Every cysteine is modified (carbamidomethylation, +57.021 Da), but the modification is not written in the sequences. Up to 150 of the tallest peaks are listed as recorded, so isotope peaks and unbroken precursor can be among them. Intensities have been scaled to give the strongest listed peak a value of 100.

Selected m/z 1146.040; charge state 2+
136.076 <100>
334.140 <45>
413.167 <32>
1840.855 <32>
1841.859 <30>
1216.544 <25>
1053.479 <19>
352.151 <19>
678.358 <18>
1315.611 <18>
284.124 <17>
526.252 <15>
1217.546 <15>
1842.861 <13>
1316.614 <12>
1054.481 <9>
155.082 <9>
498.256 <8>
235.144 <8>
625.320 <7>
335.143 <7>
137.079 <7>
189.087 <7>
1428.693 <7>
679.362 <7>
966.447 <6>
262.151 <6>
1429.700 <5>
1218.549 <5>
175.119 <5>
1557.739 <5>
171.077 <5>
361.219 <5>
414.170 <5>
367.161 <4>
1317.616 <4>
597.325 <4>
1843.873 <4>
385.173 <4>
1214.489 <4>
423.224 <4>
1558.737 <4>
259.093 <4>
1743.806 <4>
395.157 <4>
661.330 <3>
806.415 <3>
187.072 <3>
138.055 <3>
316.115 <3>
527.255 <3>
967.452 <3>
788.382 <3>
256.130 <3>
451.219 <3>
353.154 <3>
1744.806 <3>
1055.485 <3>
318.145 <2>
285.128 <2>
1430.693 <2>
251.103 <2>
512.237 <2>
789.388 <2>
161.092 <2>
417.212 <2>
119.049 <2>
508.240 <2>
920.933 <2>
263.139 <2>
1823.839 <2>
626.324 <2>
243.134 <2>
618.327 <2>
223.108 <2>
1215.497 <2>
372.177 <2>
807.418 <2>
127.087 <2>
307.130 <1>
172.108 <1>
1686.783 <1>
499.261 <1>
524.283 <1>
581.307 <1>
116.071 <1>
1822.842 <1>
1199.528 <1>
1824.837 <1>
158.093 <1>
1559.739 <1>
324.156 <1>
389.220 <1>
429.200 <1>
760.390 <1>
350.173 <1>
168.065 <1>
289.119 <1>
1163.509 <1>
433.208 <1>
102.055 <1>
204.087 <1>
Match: TSYVPGEEIVYSCQPGYVSR (confidence 99%)
Mods: only the fixed ones | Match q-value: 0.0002 | From protein: Beta-2-glycoprotein 1 (APOH, F6Z041) | Protein's organism: Equus caballus | Order not shown by the fragments: T1-S2
Peak labels: imm(E) 102.055, int PG-CO 127.087, imm(Y) 136.076, imm(Y) isotope 137.079, int PG 155.082, y1-NH3 158.093, a2 161.092, b2-H2O 171.077, y1 175.119, int GE 187.072, b2 189.087, int SY-CO 223.108, int YV-CO 235.144, int EI 243.134, int SY 251.103, int EE 259.093, y2 262.151, int YV 263.139, int PGE 284.124, int PGE isotope 285.128, int GEE 316.115, int PGY 318.145, a3 324.156, b3-H2O 334.140, b3-H2O isotope 335.143, int SYV 350.173, b3 352.151, b3 isotope 353.154, y3 361.219, int EEI 372.177, int PGEE 413.167, int PGEE isotope 414.170, int YVPG 417.212, a4 423.224, int GEEI 429.200, b4-H2O 433.208, b4 451.219, y4 524.283, int PGEEI 526.252, int PGEEI isotope 527.255, y5 581.307, int PGEEIV 625.320, int PGEEIV isotope 626.324, y6-NH3 661.330, y6 678.358, y6 isotope 679.362, y7 806.415, y7 isotope 807.418, y16++ 920.933, y8 966.447, y8 isotope 967.452, y9 1053.479, y9 isotope 1054.481, y9 2nd isotope 1055.485, y10 1216.544, y10 isotope 1217.546, y10 2nd isotope 1218.549, y11 1315.611, y11 isotope 1316.614, y11 2nd isotope 1317.616, y12 1428.693, y12 isotope 1429.700, y12 2nd isotope 1430.693, y13 1557.739, y13 isotope 1558.737, y13 2nd isotope 1559.739, y14 1686.783, y15 1743.806, y15 isotope 1744.806, y16-H2O 1822.842, y16-NH3 1823.839, y16-NH3 isotope 1824.837, y16 1840.855, y16 isotope 1841.859, y16 2nd isotope 1842.861, y16 3rd isotope 1843.873

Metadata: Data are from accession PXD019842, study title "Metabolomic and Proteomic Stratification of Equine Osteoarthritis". In terms of species, the sample is from Equus caballus. Experimental condition: material: synovial fluid; extract: native (no depletion). Proteins were cut into peptides with trypsin. Analysis was carried out on Q Exactive.